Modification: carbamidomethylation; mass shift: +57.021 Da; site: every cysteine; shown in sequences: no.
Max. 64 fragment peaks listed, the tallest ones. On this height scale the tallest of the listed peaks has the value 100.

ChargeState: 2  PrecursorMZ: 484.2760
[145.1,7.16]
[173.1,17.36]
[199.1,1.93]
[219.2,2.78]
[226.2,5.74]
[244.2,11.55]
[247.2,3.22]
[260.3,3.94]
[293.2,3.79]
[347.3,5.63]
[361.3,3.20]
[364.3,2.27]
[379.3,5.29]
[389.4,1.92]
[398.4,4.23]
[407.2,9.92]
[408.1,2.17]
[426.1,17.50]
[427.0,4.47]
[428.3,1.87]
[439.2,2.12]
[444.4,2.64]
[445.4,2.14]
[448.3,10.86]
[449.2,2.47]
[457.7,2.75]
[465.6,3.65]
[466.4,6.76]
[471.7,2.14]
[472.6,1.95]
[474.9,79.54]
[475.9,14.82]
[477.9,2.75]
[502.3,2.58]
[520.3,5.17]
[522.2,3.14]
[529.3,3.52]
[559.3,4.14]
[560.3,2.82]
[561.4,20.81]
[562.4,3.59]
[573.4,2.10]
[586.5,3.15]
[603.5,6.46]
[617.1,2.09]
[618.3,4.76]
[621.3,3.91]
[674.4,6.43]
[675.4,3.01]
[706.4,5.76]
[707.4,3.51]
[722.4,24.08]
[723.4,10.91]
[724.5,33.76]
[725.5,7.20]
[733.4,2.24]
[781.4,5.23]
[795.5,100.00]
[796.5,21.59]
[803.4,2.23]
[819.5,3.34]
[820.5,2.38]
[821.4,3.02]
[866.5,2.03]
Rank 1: TAAYITSIK (confidence 99%)
Elemental formula: C44H74N10O14
Calculated monoisotopic mass: 966.5386 Da
Mass error: -1.2 ppm
Intensity explained: 67%
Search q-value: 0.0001
Measured neutral mass: 966.537 Da
Order not fixed by the main ion series: none
Ions assigned:
145.1,a2
173.1,b2
226.2,b3-18
244.2,b3
260.3,y2
347.3,y3
379.3,a4
407.2,b4
408.1,b4 isotope
448.3,y4
449.2,y4 isotope
474.9,precursor-18^2+
502.3,b5-18
520.3,b5
561.4,y5
562.4,y5 isotope
621.3,b6
706.4,y6-18
724.5,y6
725.5,y6 isotope
795.5,y7
796.5,y7 isotope
803.4,b8-18
821.4,b8
866.5,y8

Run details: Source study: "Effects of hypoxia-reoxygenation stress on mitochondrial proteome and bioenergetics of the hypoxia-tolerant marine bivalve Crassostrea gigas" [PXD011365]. Organism(s): Magallana gigas. The sample: material: gill mitochondria; extract: phosphoprotein-enriched mitochondrial proteins. Digestion enzyme: trypsin. Fragments were measured at unit resolution, so match them within 0.5 m/z.